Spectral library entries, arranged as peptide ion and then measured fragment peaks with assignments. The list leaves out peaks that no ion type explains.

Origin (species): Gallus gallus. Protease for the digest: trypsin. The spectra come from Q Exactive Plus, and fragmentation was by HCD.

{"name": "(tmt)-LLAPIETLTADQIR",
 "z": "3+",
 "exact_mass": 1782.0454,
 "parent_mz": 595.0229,
 "data": {"101.071": [3, "Imm-Q"], "102.055": [12, "Imm-E"], "145.097": [2, "internal TA-CO"], "158.092": [5, "y1-NH3"], "173.092": [3, "internal TA"], "175.119": [12, "y1"], "183.149": [7, "internal PI-CO"], "187.144": [11, "internal TL-CO"], "197.128": [2, "internal TL-H2O"], "203.102": [1, "internal ET-CO"], "211.144": [4, "internal PI"], "213.086": [7, "internal ET-H2O"], "215.139": [4, "internal TL"], "230.170": [8, "tag ion"], "231.097": [2, "internal ET"], "244.092": [4, "internal DQ"], "271.177": [3, "y2-NH3"], "288.119": [2, "internal TAD"], "288.203": [4, "y2"], "315.129": [3, "internal ADQ"], "315.259": [5, "a1"], "340.186": [5, "internal PIE"], "343.254": [9, "b1"], "398.249": [1, "y3-H2O"], "399.232": [3, "y3-NH3"], "416.176": [3, "internal TADQ"], "416.261": [19, "y3"], "428.343": [3, "a2"], "450.246": [1, "y8-H2O²⁺"], "456.338": [24, "b2"], "499.382": [4, "a3"], "514.261": [2, "y4-NH3"], "527.375": [100, "b3"], "531.288": [13, "y4"], "585.302": [1, "y5-NH3"], "602.324": [21, "y5"], "624.426": [6, "b4"], "685.359": [1, "y6-H2O"], "703.372": [46, "y6"], "709.516": [7, "a5"], "737.510": [28, "b5"], "816.456": [11, "y7"], "838.557": [2, "a6"], "866.554": [14, "b6"], "899.491": [3, "y8-H2O"], "917.506": [12, "y8"], "949.590": [8, "b7-H2O"], "967.605": [6, "b7"], "1028.540": [4, "y9-H2O"], "1046.555": [5, "y9"]}}
Confidence in the match: near certain, 99%